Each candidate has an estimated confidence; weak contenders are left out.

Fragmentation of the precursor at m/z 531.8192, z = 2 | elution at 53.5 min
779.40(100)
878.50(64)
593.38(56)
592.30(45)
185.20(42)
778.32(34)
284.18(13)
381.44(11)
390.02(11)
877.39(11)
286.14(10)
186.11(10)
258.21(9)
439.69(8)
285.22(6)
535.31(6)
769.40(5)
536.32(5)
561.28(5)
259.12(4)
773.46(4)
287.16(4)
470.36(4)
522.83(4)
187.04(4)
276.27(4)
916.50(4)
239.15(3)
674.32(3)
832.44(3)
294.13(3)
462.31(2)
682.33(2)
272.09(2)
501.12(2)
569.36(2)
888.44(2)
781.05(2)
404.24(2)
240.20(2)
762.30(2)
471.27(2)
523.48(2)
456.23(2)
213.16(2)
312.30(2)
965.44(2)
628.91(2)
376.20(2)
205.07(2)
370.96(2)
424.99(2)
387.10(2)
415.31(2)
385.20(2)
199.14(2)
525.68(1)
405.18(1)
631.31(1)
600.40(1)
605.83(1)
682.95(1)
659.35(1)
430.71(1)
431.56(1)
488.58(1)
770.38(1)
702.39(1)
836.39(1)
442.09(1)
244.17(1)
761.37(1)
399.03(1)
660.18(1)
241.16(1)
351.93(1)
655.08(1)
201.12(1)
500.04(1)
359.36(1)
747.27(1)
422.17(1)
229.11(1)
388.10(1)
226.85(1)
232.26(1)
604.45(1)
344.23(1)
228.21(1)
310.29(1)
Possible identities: {"ALVPLVADHK": 0.99}
Formula: C49H83N13O13 | Precursor mass error: +0.5 ppm | Matched intensity: 55% | Measured neutral mass: 1061.624 Da | Residues the ladder does not order: A1-L2, A7-H9
Marked peaks: 779.40 = y7 | 878.50 = y8 | 593.38 = b6 | 185.20 = b2 | 284.18 = y2 or b3 | 381.44 = y7-H2O^2 or b4 | 390.02 = y7^2 | 439.69 = y8^2 | 470.36 = y4 | 522.83 = precursor-H2O^2 | 916.50 = b9 | 682.33 = y6 | 569.36 = y5

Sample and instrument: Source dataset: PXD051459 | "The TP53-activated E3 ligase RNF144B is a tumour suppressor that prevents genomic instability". The sample comes from Mus musculus. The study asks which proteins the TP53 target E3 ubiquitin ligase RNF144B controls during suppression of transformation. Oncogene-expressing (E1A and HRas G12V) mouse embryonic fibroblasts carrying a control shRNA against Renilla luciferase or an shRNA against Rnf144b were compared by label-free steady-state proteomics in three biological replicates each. Sample conditions: material: oncogene-expressing (E1A, HRas G12V) mouse embryonic fibroblasts; genotype: control shRNA (Renilla); medium: DMEM with 10% FBS. Peptides were produced with trypsin as the protease. Fragmentation was carried out by HCD, with Orbitrap Eclipse as the instrument. MS2 resolution: low (0.5 m/z tolerance).